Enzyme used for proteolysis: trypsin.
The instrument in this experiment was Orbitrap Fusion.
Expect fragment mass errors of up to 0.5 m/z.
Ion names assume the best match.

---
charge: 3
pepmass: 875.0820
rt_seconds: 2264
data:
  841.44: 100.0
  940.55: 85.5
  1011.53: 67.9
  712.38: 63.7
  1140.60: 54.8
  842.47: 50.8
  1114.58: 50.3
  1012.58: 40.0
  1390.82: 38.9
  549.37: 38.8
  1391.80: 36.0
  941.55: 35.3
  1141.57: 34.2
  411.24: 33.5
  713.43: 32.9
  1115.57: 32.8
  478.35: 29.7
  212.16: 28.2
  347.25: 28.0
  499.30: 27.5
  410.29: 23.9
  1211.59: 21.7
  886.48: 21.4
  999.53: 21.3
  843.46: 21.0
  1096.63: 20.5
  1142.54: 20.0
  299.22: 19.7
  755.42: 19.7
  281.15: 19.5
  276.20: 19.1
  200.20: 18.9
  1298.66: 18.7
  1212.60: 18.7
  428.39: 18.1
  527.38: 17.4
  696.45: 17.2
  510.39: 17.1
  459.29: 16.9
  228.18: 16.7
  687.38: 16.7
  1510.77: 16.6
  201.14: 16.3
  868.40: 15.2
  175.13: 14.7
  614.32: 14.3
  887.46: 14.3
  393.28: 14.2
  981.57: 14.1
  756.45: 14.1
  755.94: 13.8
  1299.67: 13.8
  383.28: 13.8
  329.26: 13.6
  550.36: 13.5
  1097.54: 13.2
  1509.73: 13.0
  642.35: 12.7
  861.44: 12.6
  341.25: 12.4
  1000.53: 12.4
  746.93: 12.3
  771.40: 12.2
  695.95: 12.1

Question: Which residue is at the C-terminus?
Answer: R (arginine).

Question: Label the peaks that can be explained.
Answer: {"175.13": "y1 +R", "276.20": "y2 +T", "347.25": "y3 +A", "478.35": "y4 +M", "549.37": "y5 +A", "712.38": "y6 +Y", "841.44": "y7 +E", "940.55": "y8 +V", "1011.53": "y9 +A", "1140.60": "y10 +E", "1298.66": "y12 +SA", "1509.73": "y14 +PN", "755.42": "y14^2+", "228.18": "b2 +QV", "329.26": "b3 +T", "428.39": "b4 +V", "527.38": "b5 +V", "642.35": "b6 +D", "771.40": "b7 +E", "886.48": "b8 +D", "999.53": "b9 +I", "1114.58": "b10 +D", "410.29": "b4-H2O", "411.24": "b4-NH3", "510.39": "b5-NH3", "868.40": "b8-H2O", "981.57": "b9-H2O", "1096.63": "b10-H2O", "200.20": "a2", "1211.59": "y11 or b11", "550.36": "y5 M+1", "713.43": "y6 M+1", "887.46": "b8 M+1", "941.55": "y8 M+1", "1000.53": "b9 M+1", "1012.58": "y9 M+1", "1115.57": "b10 M+1", "1141.57": "y10 M+1", "1299.67": "y12 M+1"}

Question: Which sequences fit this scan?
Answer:
  QVTVVDEDIDPNSAEAVEYAMATR: 99%

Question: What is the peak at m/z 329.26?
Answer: Identity of m/z 329.26: b3 - the first 3 residues (QVT), charge 1+.